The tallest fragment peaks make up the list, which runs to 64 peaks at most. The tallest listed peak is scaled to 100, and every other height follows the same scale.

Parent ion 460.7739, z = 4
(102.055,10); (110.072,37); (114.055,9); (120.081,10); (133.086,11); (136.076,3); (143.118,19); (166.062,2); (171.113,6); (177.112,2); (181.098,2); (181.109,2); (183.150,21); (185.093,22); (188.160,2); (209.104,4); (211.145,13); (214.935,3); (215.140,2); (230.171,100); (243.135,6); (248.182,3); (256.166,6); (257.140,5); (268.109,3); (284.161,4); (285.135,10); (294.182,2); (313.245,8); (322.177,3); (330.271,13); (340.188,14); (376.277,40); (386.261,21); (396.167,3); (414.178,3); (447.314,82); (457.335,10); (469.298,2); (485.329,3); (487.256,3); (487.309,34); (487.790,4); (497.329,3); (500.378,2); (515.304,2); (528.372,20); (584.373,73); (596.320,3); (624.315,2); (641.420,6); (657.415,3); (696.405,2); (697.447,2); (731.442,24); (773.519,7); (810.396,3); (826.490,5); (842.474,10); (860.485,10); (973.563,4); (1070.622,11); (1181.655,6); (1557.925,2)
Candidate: [Acetyl]-AAVK[TMT6plex]EPLEFHAK[TMT6plex]
Posterior probability: 0.99
Modified residues: acetylation on the N-terminus, a TMT 6/10/11-plex tag on K4 and a TMT 6/10/11-plex tag on K12
Calculated monoisotopic mass: 1839.0660 Da
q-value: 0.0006
Protein: CCAAT/enhancer-binding protein zeta (CEBPZ, Q03701)
Position in protein: 2-13
Observed mass: 1839.066 Da
Order taken from the database: none
Peak labels:
376.277: y1
447.314: y2
584.373: y3
731.442: y4
860.485: y5
973.563: y6
1070.622: y7
114.055: b1
185.093: b2
284.161: b3
641.420: b4
842.474: y5-H2O
1181.655: y8-H2O
256.166: a3
143.118: internal-AV-CO
171.113: internal-AV
181.109: internal-HA-CO
183.150: internal-PL-CO
209.104: internal-HA
211.145: internal-PL
215.140: internal-LE-CO
243.135: internal-LE
257.140: internal-FH-CO
285.135: internal-FH
322.177: internal-EPL-H2O
340.188: internal-EPL
396.167: internal-EFH-H2O
414.178: internal-EFH
457.335: internal-VK[TMT6plex]
469.298: internal-K[TMT6plex]E-H2O
487.256: internal-PLEF
487.309: internal-K[TMT6plex]E
528.372: internal-AVK[TMT6plex]
624.315: internal-PLEFH
657.415: internal-AVK[TMT6plex]E
697.447: internal-K[TMT6plex]EPL
102.055: imm. E
110.072: imm. H
120.081: imm. F
230.171: whole tag

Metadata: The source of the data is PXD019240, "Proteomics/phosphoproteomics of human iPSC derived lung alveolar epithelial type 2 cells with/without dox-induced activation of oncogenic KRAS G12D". Taxonomy: Homo sapiens. The sample: strain: iPSC line with NKX2-1 GFP and SFTPC tdTomato reporters; material: iPSC-derived alveolar epithelial type 2 cells; genotype: doxycycline-inducible KRAS G12D in AAVS1; extract: whole proteome; tmt mix: doxycycline vs vehicle. Proteolytic enzyme: trypsin. Instrument used: Q Exactive HF-X. Peaks come from MaxQuant's processed lists, in which most multiply charged fragments are given as 1+.